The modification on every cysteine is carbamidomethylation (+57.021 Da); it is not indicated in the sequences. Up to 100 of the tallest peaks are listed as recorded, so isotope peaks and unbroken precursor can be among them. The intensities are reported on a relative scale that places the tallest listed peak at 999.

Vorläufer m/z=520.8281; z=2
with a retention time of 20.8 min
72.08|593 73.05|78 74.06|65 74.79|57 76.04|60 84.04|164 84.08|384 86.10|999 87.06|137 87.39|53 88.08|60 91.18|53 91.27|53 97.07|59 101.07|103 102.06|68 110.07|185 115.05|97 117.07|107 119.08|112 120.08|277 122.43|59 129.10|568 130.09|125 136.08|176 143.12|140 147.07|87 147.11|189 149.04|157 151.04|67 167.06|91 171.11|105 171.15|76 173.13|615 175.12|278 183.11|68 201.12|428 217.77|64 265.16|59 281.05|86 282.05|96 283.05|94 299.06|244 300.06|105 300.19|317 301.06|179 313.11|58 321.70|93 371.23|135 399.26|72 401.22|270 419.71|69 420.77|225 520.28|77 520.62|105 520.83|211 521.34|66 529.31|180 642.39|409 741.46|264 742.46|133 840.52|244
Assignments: 72.08 [imm(V)] | 84.04 [imm(E-H2O)] | 84.08 [imm(K-NH3)] | 86.10 [imm(L/I)] | 102.06 [imm(E)] | 173.13 [a2] | 175.12 [y1] | 183.11 [b2-H2O] | 201.12 [b2] | 265.16 [y4 2+] | 300.19 [b3] | 321.70 [y5 2+] | 371.23 [y6 2+] | 399.26 [b4] | 401.22 [y3] | 420.77 [y7 2+] | 520.83 [prec 2+] | 529.31 [y4] | 642.39 [y5] | 741.46 [y6] | 742.46 [y6 isotope] | 840.52 [y7]
Proposed peptides:
1. SIVVLKPER, 0.99
PTMs: none
Bond coverage: 6 of 8
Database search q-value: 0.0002
Source protein: Peptidase M16 inactive domain protein (ANACAC_02690, B0MGH7)
Position in protein: 454-462
Neutral mass: 1039.642 Da
Residues the ladder does not order: S1-I2, P7-E8

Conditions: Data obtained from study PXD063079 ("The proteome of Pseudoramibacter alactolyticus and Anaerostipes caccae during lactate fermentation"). Species in the dataset: Anaerostipes caccae and Pseudoramibacter alactolyticus. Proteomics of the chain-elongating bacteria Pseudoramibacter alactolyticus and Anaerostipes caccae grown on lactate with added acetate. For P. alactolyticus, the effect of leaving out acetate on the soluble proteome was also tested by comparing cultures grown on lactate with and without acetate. Sample conditions: material: cells; time: mid-exponential phase. Enzymatic digestion was performed using trypsin. Setup: Q Exactive, HCD.